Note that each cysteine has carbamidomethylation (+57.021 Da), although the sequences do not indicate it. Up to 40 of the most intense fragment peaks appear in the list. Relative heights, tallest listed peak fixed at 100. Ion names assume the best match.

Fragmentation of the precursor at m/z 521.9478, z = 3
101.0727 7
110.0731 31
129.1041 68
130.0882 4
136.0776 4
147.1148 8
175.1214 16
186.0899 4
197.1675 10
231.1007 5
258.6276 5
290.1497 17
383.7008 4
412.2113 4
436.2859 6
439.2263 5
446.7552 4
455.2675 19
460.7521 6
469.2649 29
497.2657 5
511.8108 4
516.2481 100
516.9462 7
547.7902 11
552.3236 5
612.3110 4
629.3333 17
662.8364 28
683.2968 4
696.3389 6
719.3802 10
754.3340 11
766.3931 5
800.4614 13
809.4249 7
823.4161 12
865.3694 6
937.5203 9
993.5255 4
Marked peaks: a1 = 101.0727 | y1-NH3 = 130.0882 | immonium Y = 136.0776 | y1 = 147.1148 | y3 = 439.2263 | b9-NH3(2+) = 497.2657 | b5-NH3 = 552.3236 | y5 = 683.2968 | y6 = 754.3340 | y7-NH3 = 865.3694 | b9-NH3 = 993.5255
Candidate sequences:
#1 QKQIALQAEDYEK (90%)
Modifications: none; Monoisotopic mass: 1562.7940 Da; Precursor mass error: +17.6 ppm; Intensity explained: 12%; Taxon: Carnobacterium divergens; Measured neutral mass: 1562.822 Da

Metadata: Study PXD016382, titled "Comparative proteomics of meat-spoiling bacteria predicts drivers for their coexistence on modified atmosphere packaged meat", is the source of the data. The proteins were cleaved with trypsin. Data were collected with HCD fragmentation on Q Exactive HF-X.